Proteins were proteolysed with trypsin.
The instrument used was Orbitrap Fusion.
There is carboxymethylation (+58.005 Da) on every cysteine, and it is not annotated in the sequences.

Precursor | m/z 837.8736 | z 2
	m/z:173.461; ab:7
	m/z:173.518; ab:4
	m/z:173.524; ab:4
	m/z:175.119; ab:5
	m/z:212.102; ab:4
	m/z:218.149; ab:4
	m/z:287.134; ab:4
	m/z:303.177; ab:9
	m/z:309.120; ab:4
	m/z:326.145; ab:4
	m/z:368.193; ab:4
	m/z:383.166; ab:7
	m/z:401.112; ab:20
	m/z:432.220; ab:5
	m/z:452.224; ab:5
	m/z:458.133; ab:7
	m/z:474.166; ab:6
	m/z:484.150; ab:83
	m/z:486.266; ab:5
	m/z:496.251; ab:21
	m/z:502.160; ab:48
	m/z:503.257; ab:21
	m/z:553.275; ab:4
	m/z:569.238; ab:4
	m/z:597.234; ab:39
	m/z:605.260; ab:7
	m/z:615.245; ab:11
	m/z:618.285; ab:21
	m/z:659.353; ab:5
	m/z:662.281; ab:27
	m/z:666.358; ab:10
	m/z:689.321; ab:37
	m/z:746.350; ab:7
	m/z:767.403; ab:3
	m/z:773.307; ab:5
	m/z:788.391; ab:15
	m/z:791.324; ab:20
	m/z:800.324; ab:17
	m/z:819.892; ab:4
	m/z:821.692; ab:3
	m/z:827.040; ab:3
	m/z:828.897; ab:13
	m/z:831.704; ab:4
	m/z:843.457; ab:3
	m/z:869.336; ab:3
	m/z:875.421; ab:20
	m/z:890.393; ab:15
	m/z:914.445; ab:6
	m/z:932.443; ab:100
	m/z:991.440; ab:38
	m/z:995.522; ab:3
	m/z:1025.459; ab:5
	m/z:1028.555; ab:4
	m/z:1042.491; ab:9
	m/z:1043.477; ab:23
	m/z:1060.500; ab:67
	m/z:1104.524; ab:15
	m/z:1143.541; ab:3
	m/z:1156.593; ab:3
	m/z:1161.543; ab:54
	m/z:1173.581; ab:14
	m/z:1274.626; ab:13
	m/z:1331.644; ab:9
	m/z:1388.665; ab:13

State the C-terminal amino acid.
That is arginine (R).

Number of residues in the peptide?
Peptide length = 15 residues.

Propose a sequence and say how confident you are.
* (-17.03)-QCQTLQGSVADAEQR (prob. 0.99)

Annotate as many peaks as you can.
{"y1": 175.119, "y2": 303.177, "y3": 432.220, "y4": 503.257, "y5": 618.285, "y6": 689.321, "y7": 788.391, "y8": 875.421, "y9": 932.443, "y10": 1060.500, "y11": 1173.581, "y12": 1274.626, "b3": 401.112, "b4": 502.160, "b5": 615.245, "b7": 800.324, "y10-H2O": 1042.491, "y10-NH3": 1043.477, "b4-H2O": 484.150, "b5-H2O": 597.234, "a4": 474.166}
Probable second peptide in the scan: GAGTGGLGLTVEGPCEAK, 2+, precursor 837.90. Ions: y2 218.149, b4 287.134, y5 605.260, y6 662.281, y7 791.324, y8 890.393, y9 991.440, y10 1104.524, y11 1161.543, y13 1331.644, y14 1388.665